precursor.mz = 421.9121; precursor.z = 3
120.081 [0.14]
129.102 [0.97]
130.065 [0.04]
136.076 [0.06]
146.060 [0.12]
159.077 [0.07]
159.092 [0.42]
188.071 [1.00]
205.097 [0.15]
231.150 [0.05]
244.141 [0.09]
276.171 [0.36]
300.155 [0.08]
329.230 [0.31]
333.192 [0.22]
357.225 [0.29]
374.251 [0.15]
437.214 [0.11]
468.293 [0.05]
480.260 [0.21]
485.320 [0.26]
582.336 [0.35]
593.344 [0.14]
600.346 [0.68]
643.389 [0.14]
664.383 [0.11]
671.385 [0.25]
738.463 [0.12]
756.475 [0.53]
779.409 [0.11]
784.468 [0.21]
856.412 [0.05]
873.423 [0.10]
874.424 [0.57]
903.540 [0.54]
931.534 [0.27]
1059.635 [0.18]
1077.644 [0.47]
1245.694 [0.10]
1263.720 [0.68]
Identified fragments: 120.081 = imm F, 159.092 = imm W, 205.097 = y1, 244.141 = b2, 276.171 = internal-FK, 300.155 = internal-DAL, 329.230 = a3, 333.192 = y2, 357.225 = b3, 468.293 = b4-NH3, 480.260 = y3, 485.320 = b4, 582.336 = b5-H2O, 593.344 = y4, 600.346 = b5, 643.389 = a6, 664.383 = y5, 671.385 = b6, 756.475 = a7, 779.409 = y6, 784.468 = b7, 903.540 = a8, 931.534 = b8, 1059.635 = b9, 1263.720 = precursor
Matches:
- RSLKDALFKW (near certain)
Modified residues: none; Formula: C60H94N16O14; Monoisotopic mass: 1262.7135 Da; Mass error: +0.7 ppm; Bonds covered: 8 of 9; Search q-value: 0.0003; Source protein: Ubiquitin carboxyl-terminal hydrolase 8 (USP8, P40818); Residues: 275-284; Protein's organism: Homo sapiens; Measured neutral mass: 1262.714 Da

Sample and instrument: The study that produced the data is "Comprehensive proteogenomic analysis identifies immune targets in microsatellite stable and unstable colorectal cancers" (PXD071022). Organism: Homo sapiens. Data were acquired on peptides that had not been treated with a protease. Spectra from Orbitrap Ascend.